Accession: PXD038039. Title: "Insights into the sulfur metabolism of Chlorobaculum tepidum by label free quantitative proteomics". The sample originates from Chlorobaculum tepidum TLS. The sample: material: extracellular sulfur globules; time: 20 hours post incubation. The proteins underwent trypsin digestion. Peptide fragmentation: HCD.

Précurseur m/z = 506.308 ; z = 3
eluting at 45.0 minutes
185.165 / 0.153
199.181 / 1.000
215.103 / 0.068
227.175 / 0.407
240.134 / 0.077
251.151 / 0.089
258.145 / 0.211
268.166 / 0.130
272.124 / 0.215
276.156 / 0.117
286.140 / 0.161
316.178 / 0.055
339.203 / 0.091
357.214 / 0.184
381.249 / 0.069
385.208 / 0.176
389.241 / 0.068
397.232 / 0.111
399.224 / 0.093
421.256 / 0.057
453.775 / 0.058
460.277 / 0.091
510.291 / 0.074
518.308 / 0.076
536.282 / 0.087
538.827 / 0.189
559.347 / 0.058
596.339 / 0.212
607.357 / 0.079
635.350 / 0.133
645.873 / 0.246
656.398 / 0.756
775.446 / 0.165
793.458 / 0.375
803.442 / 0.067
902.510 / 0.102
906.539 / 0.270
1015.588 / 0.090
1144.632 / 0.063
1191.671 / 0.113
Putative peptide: LLVDGIIHPVAIEK (0.99)
Molecular formula: C71H121N17O19
Share of listed intensity explained: 82%
Bond coverage: 10 of 13
Protein match: Ribonuclease Y (rny, Q8KEF5)
Species: Chlorobaculum tepidum
Stretches of unproven order: G5-I6, E13-K14
Fragment annotation: a2 (199.181), VD internal (215.103), b2 (227.175), IH internal (251.151), y2-H2O (258.145), PVA internal (268.166), VDG internal (272.124), y2 (276.156), DGI internal (286.140), PVAI internal (381.249), LVDG internal (385.208), y3 (389.241), y7++ (397.232), DGII internal (399.224), GIIH internal (421.256), y8++ (453.775), y4 (460.277), PVAIE internal (510.291), y10++ (538.827), y5 (559.347), y11++ (596.339), y12++ (645.873), y6 (656.398), y7-H2O (775.446), y7 (793.458), y8 (906.539), y11 (1191.671)